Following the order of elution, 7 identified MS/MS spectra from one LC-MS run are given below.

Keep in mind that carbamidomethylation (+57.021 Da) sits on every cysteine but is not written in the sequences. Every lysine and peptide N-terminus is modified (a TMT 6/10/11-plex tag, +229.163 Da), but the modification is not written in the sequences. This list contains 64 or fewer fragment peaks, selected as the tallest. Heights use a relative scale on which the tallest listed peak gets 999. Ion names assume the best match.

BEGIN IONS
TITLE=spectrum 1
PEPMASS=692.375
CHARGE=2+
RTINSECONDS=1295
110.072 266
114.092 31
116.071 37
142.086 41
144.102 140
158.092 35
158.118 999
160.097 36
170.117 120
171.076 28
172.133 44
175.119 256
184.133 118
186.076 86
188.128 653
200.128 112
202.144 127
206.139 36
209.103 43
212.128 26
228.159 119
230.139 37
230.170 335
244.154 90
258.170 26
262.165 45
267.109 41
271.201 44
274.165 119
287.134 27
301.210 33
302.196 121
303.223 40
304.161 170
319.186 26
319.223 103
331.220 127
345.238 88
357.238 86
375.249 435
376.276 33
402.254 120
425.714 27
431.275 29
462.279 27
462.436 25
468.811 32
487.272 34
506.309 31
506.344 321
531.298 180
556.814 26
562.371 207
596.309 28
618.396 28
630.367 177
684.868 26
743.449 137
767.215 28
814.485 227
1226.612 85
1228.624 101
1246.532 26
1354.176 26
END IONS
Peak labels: y1 +R = 175.119 | y2 +E = 304.161 | b1 +T = 331.220 | b2 +A = 402.254 | b3 +E = 531.298 | b4 +V = 630.367 | b5 +L = 743.449 | b6 +A = 814.485 | y1-NH3 = 158.092 | y2-NH3 = 287.134 | b9-H2O^2 = 596.309 | a1 = 303.223 | immonium H = 110.072 | tag ion = 230.170
Peptide call: TAEVLAHEER (99%)
Formula: C56[13C]4H99N16[15N]O20
Calculated mass: 1382.7357 Da
Explained intensity: 29%

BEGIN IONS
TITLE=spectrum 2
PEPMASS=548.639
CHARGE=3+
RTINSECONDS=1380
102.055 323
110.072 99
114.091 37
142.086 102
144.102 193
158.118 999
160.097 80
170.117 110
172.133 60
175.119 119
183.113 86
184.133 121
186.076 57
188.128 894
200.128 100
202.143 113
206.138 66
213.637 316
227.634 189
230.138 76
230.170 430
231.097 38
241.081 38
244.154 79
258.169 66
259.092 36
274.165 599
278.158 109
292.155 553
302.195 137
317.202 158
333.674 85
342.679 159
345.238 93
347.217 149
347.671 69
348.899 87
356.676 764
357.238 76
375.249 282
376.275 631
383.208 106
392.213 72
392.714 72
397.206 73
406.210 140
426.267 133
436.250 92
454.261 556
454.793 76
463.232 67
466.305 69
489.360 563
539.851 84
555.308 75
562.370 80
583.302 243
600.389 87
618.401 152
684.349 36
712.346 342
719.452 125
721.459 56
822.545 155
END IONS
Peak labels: y1 +K = 376.275 | y2 +L = 489.360 | y3 +E = 618.401 | y4 +T = 719.452 | b1 +S = 317.202 | b2 +H = 454.261 | b2^2 = 227.634 | b3 +E = 583.302 | b3^2 = 292.155 | b4 +E = 712.346 | b4^2 = 356.676 | b5^2 +V = 406.210 | b6^2 +N = 463.232 | y3-H2O = 600.389 | b2-H2O = 436.250 | b4-H2O^2 = 347.671 | b5-H2O^2 = 397.206 | a2 = 426.267 | a3 = 555.308 | a4 = 684.349 | int(TE) = 231.097 | int(EE-H2O) = 241.081 | int(EE) = 259.092 | immonium E = 102.055 | immonium H = 110.072 | tag ion = 230.170
Peptide call: SHEEVNTELK (99%)
Formula: C65[13C]8H120N16[15N]2O24
Calculated mass: 1642.8932 Da
Explained intensity: 49%

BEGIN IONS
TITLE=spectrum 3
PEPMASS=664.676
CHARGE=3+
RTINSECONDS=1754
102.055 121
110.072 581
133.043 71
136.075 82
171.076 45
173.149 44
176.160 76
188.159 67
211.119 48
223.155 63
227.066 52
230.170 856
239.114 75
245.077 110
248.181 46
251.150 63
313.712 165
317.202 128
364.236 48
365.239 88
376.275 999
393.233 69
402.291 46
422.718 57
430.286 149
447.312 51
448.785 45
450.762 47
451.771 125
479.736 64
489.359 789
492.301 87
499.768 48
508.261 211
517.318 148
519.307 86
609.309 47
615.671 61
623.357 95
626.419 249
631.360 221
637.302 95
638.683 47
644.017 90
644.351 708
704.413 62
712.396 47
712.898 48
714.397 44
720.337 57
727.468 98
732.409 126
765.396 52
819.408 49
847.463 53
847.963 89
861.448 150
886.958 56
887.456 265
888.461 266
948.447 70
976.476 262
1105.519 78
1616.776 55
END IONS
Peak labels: y1 +K = 376.275 | y2 +L = 489.359 | y3 +H = 626.419 | y3^2 = 313.712 | y4 +T = 727.468 | y4^2 = 364.236 | b1 +S = 317.202 | b2 +L = 430.286 | b3 +S = 517.318 | b4 +N = 631.360 | b5 +T = 732.409 | b6 +E = 861.448 | b7 +D = 976.476 | b8 +E = 1105.519 | y6-H2O^2 = 499.768 | b5-H2O = 714.397 | a2 = 402.291 | a5 = 704.413 | int(TH-CO) = 211.119 | int(HL-CO) = 223.155 | int(ED-H2O) = 227.066 | int(TH) = 239.114 | int(ED) = 245.077 | int(HL) = 251.150 | immonium E = 102.055 | immonium H = 110.072 | immonium C(cam) = 133.043 | tag ion = 230.170
Peptide call: SLSNTEDECTHLK (99%)
Formula: C77[13C]8H140N20[15N]2O30S
Calculated mass: 1991.0036 Da
Explained intensity: 62%

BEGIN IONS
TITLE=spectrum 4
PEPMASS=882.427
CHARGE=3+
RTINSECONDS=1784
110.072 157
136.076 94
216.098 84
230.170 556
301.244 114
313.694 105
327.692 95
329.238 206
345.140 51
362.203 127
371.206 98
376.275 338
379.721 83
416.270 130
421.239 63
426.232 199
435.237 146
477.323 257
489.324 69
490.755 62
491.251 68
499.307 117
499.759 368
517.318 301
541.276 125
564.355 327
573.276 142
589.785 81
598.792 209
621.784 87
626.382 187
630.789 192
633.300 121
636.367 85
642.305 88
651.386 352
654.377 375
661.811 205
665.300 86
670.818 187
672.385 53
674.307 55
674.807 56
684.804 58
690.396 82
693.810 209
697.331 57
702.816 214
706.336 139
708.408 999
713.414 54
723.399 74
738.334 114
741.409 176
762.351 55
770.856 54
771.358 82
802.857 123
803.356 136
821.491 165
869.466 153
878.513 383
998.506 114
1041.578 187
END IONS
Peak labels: y1 +K = 376.275 | y2 +T = 477.323 | y3 +S = 564.355 | y4 +S = 651.386 | y5 +G = 708.408 | y6 +I = 821.491 | y7 +G = 878.513 | y8 +Y = 1041.578 | b1 +V = 329.238 | b2 +S = 416.270 | b3 +T = 517.318 | b4 +H = 654.377 | b4^2 = 327.692 | b5 +S = 741.409 | b5^2 = 371.206 | b6 +Q = 869.466 | b6^2 = 435.237 | b7 +E = 998.506 | b7^2 = 499.759 | b8^2 +M(+15.99) = 573.276 | b9^2 +D = 630.789 | b10^2 +S = 674.307 | b11^2 +G = 702.816 | b12^2 +A = 738.334 | b13^2 +E = 802.857 | y5-H2O = 690.396 | b3-H2O = 499.307 | b4-H2O = 636.367 | b5-H2O = 723.399 | b5-H2O^2 = 362.203 | b6-H2O^2 = 426.232 | b7-H2O^2 = 490.755 | b9-H2O^2 = 621.784 | b10-H2O^2 = 665.300 | b11-H2O^2 = 693.810 | a1 = 301.244 | a3 = 489.324 | a4 = 626.382 | a5 = 713.414 | int(SQ) = 216.098 | int(SQE) = 345.140 | immonium H = 110.072 | immonium Y = 136.076 | tag ion = 230.170 | b10^2 isotope = 674.807 | b13^2 isotope = 803.356
Peptide call: VSTHSQEM(+15.99)DSGAEYGIGSSTK (99%)
Formula: C104[13C]8H179N27[15N]2O42S
Calculated mass: 2644.2692 Da
Explained intensity: 83%

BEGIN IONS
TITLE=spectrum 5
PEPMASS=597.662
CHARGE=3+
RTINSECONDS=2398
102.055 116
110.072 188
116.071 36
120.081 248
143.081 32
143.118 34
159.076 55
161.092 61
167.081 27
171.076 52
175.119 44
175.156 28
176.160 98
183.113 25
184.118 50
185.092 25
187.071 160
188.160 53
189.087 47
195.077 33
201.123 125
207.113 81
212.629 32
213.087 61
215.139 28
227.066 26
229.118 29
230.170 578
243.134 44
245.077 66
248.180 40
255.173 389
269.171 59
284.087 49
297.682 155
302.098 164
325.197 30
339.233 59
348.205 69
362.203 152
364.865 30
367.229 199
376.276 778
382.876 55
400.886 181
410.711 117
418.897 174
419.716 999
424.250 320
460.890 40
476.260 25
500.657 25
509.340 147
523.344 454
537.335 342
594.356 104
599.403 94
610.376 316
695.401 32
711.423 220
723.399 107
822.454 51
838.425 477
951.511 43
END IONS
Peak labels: y1 +K = 376.276 | y2 +F = 523.344 | y3 +S = 610.376 | y4 +T = 711.423 | b1 +H = 367.229 | b1^2 = 184.118 | b2 +G = 424.250 | b2^2 = 212.629 | b3 +I = 537.335 | b3^2 = 269.171 | b4 +G = 594.356 | b4^2 = 297.682 | b5 +E = 723.399 | b5^2 = 362.203 | b6 +D = 838.425 | b6^2 = 419.716 | b7 +L = 951.511 | b7^2 = 476.260 | y5-H2O = 822.454 | b6-H2O^2 = 410.711 | a1 = 339.233 | a3 = 509.340 | a5 = 695.401 | int(GE-CO) = 159.076 | int(TS-CO) = 161.092 | int(TS-H2O) = 171.076 | int(GE) = 187.071 | int(TS) = 189.087 | int(DL-CO) = 201.123 | int(LE-CO) = 215.139 | int(ED-H2O) = 227.066 | int(DL) = 229.118 | int(LE) = 243.134 | int(ED) = 245.077 | int(GED-H2O) = 284.087 | int(GED) = 302.098 | immonium E = 102.055 | immonium H = 110.072 | immonium F = 120.081 | tag ion = 230.170
Peptide call: HGIGEDLETSFK (99%)
Formula: C74[13C]8H129N17[15N]2O25
Calculated mass: 1789.9616 Da
Explained intensity: 81%

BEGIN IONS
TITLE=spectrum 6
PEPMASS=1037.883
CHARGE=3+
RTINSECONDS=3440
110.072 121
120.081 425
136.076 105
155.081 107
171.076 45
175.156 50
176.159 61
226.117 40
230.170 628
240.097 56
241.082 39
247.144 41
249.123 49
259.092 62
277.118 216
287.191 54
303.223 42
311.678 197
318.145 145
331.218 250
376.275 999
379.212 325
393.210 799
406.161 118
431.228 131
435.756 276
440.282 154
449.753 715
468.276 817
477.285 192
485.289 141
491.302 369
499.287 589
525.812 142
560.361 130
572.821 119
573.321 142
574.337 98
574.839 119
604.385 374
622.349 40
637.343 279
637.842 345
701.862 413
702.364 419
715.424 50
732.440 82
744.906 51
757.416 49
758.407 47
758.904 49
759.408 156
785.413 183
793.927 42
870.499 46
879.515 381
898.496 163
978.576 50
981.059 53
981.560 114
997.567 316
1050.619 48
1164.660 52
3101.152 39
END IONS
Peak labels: y1 +K = 376.275 | y2 +D = 491.302 | y3 +L = 604.385 | y4 +Q = 732.440 | y5 +F = 879.515 | y6 +V = 978.576 | b1 +T = 331.218 | b2 +H = 468.276 | b4 +PG = 622.349 | b4^2 = 311.678 | b5 +Y = 785.413 | b5^2 = 393.210 | b6 +L = 898.496 | b6^2 = 449.753 | b7 +V = 997.567 | b7^2 = 499.287 | b8^2 +F = 572.821 | b9^2 +E = 637.343 | b10^2 +E = 701.862 | b11^2 +I = 758.407 | b12^2 +A = 793.927 | y4-NH3 = 715.424 | a1 = 303.223 | a2 = 440.282 | a5 = 757.416 | a6 = 870.499 | int(PG) = 155.081 | int(EE-H2O) = 241.082 | int(VF) = 247.144 | int(FE-CO) = 249.123 | int(EE) = 259.092 | int(FE) = 277.118 | int(PGY) = 318.145 | int(FEE) = 406.161 | int(PGYL) = 431.228 | immonium H = 110.072 | immonium F = 120.081 | immonium Y = 136.076 | tag ion = 230.170 | b8^2 isotope = 573.321 | b9^2 isotope = 637.842 | b10^2 isotope = 702.364 | b11^2 isotope = 758.904
Peptide call: THPGYLVFEEIASTSSGQVFQLDK (99%)
Formula: C136[13C]8H221N31[15N]2O43
Calculated mass: 3110.6330 Da
Explained intensity: 83%

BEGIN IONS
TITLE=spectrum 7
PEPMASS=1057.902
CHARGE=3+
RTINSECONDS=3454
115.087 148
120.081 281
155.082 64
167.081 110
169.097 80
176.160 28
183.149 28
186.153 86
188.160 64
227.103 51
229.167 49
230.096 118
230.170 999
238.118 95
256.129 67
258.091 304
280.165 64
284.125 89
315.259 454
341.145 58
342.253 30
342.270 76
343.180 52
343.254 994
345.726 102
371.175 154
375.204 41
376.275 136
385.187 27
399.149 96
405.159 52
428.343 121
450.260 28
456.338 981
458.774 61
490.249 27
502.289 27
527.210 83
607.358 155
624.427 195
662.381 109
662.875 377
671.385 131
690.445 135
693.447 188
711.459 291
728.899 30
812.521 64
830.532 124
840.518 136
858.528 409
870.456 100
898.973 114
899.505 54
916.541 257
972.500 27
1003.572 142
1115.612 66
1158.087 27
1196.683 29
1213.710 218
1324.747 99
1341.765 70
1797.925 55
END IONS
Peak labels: y1 +K = 376.275 | y4 +ASR = 690.445 | y4^2 = 345.726 | y6 +PE = 916.541 | y6^2 = 458.774 | y7 +S = 1003.572 | y7^2 = 502.289 | y9 +PL = 1213.710 | y9^2 = 607.358 | y10 +Q = 1341.765 | y10^2 = 671.385 | y11^2 +D = 728.899 | y14^2 +PGE = 870.456 | y15^2 +G = 898.973 | y16^2 +F = 972.500 | b1 +L = 343.254 | b2 +L = 456.338 | b4 +PA = 624.427 | b5 +S = 711.459 | b6 +F = 858.528 | b8 +PC = 1115.612 | y6-NH3 = 899.505 | y6-NH3^2 = 450.260 | y9-NH3 = 1196.683 | y10-NH3 = 1324.747 | y10-H2O^2 = 662.381 | y10-NH3^2 = 662.875 | b5-H2O = 693.447 | b6-H2O = 840.518 | a1 = 315.259 | a2 = 428.343 | a6 = 830.532 | int(GP) = 155.082 | int(PA) = 169.097 | int(PE) = 227.103 | int(PC-CO) = 230.096 | int(PAS-H2O) = 238.118 | int(PAS) = 256.129 | int(PC) = 258.091 | int(PGE) = 284.125 | int(DQP) = 341.145 | int(PCI) = 371.175 | int(PGED) = 399.149 | int(FPC) = 405.159 | int(PGEDQ) = 527.210 | immonium F = 120.081 | tag ion = 230.170
Peptide call: LLPASFPCIFGPGEDQPLSPEASRK (99%)
Formula: C138[13C]8H229N33[15N]2O41S
Calculated mass: 3170.6840 Da
Explained intensity: 90%

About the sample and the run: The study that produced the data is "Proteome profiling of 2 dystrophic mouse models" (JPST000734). Origin (species): Mus musculus. Proteome profiling of tibialis anterior muscle from wild-type C57BL/6 mice and two dystrophin-deficient Duchenne muscular dystrophy models (mdx and mdx52) at three ages, with three mice per group. Each age was analysed as one TMT10 set containing all three genotypes, then fractionated by peptide isoelectric focusing. Experimental condition: strain: C57BL/6 background; material: tibialis anterior muscle; health: mixed: healthy and Duchenne muscular dystrophy models; multiplexed genotypes: wild type, mdx, mdx52 (3 mice each); fraction: IEF fraction 63. Digested with trypsin. The instrument in this experiment was Q Exactive; ions were fragmented by HCD.